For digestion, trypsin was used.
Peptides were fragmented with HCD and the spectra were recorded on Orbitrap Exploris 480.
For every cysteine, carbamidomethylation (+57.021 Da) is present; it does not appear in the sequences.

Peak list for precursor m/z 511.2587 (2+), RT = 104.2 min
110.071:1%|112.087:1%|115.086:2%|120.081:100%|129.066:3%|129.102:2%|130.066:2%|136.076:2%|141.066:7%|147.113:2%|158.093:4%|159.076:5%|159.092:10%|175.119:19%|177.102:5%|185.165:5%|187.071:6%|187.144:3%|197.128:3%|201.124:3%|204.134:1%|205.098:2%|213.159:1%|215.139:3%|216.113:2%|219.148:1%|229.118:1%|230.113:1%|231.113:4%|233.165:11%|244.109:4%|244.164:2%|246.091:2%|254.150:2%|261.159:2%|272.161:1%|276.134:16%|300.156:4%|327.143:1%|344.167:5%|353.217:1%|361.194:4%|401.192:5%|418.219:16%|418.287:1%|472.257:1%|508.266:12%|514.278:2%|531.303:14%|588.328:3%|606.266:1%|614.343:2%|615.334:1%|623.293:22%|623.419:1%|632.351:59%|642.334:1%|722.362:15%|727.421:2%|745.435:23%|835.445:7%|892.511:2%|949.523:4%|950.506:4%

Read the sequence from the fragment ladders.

Charge 2+ and m/z 511.2587 put the neutral mass of the precursor at 1020.503 Da.

y ladder, read from the C-terminal end, beginning with water plus a proton (19.018):
y1 175.119: +156.101 = R
y2 361.194: +186.075 = W
y3 508.266: +147.072 = F
y4 623.293: +115.027 = D
y5 722.362: +99.069 = V
y6 835.445: +113.083 = L/I
MH+ exceeds the last y ion by 186.07, corresponding to a gap consistent with W, or A + D, or E + G

b series, read from the N-terminus, starting from a proton (1.007):
b? 187.071: +186.064 = a gap consistent with W, or A + D, or E + G
b? 300.156: +113.085 = L/I

Sequence with mass gaps: <gap 186.064>LVDFWR. L stands for leucine or isoleucine, which have the same mass.

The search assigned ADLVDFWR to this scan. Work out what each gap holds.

Gap 186.064 -> AD (186.064)
Whole peptide: calculated 1020.503 Da, measured 1020.503.

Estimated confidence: high, 99%
Peak identities:
Imm-F 120.081
y4 623.293
y1 175.119
y5 722.362
y3 508.266
Imm-W 159.092
y6 835.445
b2 187.071
a2 159.076
internal LV-CO 185.165
b3 300.156
y2 361.194
y1-NH3 158.093
internal DL-CO 201.124
internal LV 213.159
a3 272.161
internal DL 229.118
Imm-R-NH3 112.087
y4-NH3 606.266
Probably co-isolated: AGFITLGWR (2+), giving b2 129.066, b3 276.134, y3 418.219, y4 531.303, y5 632.351, y6 745.435, y8 949.523